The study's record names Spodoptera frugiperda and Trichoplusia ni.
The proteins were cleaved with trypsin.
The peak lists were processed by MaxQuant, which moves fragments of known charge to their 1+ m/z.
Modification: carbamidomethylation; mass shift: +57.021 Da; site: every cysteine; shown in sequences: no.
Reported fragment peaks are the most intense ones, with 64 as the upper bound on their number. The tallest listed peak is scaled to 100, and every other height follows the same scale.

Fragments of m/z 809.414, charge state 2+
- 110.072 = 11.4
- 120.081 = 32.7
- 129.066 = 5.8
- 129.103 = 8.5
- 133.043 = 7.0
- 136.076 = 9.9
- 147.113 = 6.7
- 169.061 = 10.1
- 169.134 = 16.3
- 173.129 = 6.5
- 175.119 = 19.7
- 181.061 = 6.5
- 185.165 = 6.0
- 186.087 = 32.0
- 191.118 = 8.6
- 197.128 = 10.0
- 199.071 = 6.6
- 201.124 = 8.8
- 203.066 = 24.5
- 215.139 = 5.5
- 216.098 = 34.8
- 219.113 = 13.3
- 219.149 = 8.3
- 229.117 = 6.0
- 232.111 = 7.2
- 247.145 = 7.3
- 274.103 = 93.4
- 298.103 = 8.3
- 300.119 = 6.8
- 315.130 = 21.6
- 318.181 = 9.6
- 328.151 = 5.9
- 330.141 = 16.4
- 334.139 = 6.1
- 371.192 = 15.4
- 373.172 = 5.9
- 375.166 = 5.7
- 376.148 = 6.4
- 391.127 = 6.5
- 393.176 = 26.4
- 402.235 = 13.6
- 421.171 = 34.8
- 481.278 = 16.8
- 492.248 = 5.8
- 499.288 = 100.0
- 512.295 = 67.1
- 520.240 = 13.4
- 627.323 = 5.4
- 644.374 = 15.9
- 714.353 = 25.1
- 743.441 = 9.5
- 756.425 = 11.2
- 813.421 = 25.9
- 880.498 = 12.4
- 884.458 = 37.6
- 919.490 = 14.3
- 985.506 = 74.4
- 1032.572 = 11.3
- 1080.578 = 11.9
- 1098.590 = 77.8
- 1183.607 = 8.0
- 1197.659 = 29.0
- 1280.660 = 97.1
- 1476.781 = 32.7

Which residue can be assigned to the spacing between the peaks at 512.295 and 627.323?
Peak-to-peak difference 115.028; matches aspartate (D), residue mass 115.027.

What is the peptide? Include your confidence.
- SDAFVLTAVSDHSIR | 99%

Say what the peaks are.
immonium H 110.072
immonium F 120.081
int(SI-CO) 173.129
y1 175.119
int(AF-CO) 191.118
int(LT-H2O) 197.128
int(SI) 201.124
b2 203.066
int(LT) 215.139
int(AF) 219.113
int(FV-CO) 219.149
int(FV) 247.145
b3 274.103
int(AFV) 318.181
int(DAF) 334.139
int(AVSD) 373.172
a4 393.176
b4 421.171
a5 492.248
y4 512.295
b5 520.240
y5 627.323
y6 714.353
y7 813.421
y8 884.458
y9 985.506
y10-H2O 1080.578
y10 1098.590
y11 1197.659